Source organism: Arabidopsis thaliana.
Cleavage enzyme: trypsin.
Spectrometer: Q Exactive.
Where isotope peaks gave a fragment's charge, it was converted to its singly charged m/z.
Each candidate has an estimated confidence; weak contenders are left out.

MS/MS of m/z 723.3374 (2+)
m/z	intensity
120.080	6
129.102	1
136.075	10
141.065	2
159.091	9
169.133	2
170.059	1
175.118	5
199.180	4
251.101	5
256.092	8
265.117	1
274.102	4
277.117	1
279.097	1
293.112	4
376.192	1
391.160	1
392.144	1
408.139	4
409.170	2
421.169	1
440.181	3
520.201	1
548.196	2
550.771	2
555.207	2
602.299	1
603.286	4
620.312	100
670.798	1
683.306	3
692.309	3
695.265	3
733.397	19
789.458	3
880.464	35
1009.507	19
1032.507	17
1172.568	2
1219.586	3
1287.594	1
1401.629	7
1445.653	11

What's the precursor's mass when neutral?
Applying (m/z − 1.00728) × 2 yields 1444.660 Da.

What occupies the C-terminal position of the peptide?
Arginine (R).

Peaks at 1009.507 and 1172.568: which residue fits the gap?
The residue matching the gap of 163.061 is tyrosine (Y), residue mass 163.063.

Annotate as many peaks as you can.
175.118 y(1)+ +R; 376.192 y(4)+ +GSG; 620.312 y(6)+ +PF; 733.397 y(7)+ +I; 880.464 y(8)+ +F; 1009.507 y(9)+ +E; 1172.568 y(10)+ +Y; 1287.594 y(11)+ +D; 274.102 b(3)+ +GTD; 602.299 y(6)-H2O+; 603.286 y(6)-NH3+; 141.065 b(2)-H2O+; 256.092 b(3)-H2O+; 548.196 b(5)-H2O+; 695.265 b(6)-H2O+; 1445.653 parent+; 251.101 int DY-CO; 265.117 int YE-CO; 277.117 int EF; 279.097 int DY; 293.112 int YE; 408.139 int DYE; 440.181 int YEF; 555.207 int DYEF; 120.080 F immonium; 136.075 Y immonium

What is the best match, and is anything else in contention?
GTDYEFIPFGSGR 0.99

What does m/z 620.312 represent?
The peak at m/z 620.312 comes from y(6)+, that is, the last 6 residues (PFGSGR), charge 1+.

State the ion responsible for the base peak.
The peak at m/z 620.312 is y(6)+: the last 6 residues (PFGSGR), charge 1+.

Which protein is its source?
Cytochrome P450 83A1 (CYP83A1, P48421), residues 427 to 439; number of other genes with the same peptide: 2.

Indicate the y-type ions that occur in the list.
y1, y4, y6, y7, y8, y9, y10 and y11.